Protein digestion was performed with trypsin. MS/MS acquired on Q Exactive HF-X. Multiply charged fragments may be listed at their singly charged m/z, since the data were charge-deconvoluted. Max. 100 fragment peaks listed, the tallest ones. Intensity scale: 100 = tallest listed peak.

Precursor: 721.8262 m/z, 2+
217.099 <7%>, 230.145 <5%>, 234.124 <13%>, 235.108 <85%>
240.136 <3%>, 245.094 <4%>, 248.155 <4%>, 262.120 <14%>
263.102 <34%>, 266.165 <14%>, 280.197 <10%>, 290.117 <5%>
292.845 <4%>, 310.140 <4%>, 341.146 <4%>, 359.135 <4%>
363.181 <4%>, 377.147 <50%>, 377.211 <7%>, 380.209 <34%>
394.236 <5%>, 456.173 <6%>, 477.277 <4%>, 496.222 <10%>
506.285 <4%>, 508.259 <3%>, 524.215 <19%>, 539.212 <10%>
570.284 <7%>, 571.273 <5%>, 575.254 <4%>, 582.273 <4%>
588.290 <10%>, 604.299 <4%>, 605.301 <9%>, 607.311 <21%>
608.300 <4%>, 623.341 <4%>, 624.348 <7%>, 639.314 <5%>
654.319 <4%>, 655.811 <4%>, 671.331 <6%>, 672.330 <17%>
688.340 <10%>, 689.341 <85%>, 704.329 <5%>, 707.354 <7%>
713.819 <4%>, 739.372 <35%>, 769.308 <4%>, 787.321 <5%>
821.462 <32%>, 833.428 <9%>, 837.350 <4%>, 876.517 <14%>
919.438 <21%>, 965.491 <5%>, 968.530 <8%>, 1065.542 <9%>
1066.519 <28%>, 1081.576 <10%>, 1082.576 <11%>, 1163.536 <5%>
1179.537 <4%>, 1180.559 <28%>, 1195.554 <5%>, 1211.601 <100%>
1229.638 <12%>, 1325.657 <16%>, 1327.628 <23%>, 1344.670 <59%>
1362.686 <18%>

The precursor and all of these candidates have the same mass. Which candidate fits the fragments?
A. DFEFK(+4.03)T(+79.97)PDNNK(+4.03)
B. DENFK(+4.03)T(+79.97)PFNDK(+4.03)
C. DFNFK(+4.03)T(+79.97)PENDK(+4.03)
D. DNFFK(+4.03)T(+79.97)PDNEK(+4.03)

C. b and y ions that find a matching peak: 5 for A, 3 for B, 11 for C and 7 for D.

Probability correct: 99%
Fragment annotation:
mz,ion
266.165,y2
380.209,y3
787.321,y6
919.438,y7
1066.519,y8
1180.559,y9
1327.628,y10
263.102,b2
377.147,b3
524.215,b4
837.350,b6
248.155,y2-H2O
363.181,y3-NH3
588.290,y5-H2O
689.341,y6-H3PO4
769.308,y6-H2O
821.462,y7-H3PO4
968.530,y8-H3PO4
1082.576,y9-H3PO4
1163.536,y9-NH3
1229.638,y10-H3PO4
245.094,b2-H2O
359.135,b3-H2O
639.314,b5-NH3
739.372,b6-H3PO4
235.108,a2
496.222,a4
234.124,int(FN-CO)
262.120,int(FN)
280.197,int(FK(+4.03))
341.146,int(PEN)
456.173,int(PEND)
575.254,int(NFK(+4.03)T(+79.97))